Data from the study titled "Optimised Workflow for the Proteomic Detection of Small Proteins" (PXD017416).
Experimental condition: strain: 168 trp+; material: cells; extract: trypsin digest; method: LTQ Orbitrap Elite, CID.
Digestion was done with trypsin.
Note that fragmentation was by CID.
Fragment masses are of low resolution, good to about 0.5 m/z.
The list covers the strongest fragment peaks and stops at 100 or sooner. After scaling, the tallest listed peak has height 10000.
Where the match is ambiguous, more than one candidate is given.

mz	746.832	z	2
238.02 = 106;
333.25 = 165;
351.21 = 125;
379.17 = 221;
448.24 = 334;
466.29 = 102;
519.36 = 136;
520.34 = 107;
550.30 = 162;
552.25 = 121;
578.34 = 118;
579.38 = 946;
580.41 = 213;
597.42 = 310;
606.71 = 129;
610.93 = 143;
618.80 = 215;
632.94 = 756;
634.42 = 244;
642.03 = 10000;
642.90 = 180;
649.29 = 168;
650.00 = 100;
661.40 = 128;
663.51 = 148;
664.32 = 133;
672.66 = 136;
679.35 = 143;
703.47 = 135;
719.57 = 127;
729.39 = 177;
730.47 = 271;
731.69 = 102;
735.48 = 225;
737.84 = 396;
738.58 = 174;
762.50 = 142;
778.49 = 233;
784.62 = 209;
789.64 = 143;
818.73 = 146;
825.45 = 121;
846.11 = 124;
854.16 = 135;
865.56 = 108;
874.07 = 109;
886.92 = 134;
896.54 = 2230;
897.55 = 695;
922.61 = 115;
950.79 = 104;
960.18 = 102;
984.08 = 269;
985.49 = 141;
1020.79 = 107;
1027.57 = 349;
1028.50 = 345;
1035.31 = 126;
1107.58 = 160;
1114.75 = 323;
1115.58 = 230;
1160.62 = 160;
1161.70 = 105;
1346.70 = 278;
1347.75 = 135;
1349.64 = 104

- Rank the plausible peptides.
  [-17.0265]-QVPASMFDDWWK, probability 0.99

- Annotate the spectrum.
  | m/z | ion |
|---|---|
| 448.24 | b5-H2O |
| 579.38 | b6-H2O |
| 597.42 | b6 |
| 632.94 | y10-H2O^2+ |
| 634.42 | y4 |
| 642.03 | y10^2+ |
| 737.84 | p-H2O^2+ |
| 896.54 | y6 |
| 897.55 | y6 iso1 |
| 1027.57 | y7 |
| 1114.75 | y8 |
| 1115.58 | y8 iso1 |
| 1346.70 | b11 |
| 1347.75 | b11 iso1 |

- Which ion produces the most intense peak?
  m/z: 642.03 | Ion: y10^2+ | Description: the last 10 residues (PASMFDDWWK), charge 2+

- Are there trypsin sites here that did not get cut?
  No missed cleavages.

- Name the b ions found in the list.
  b6 and b11.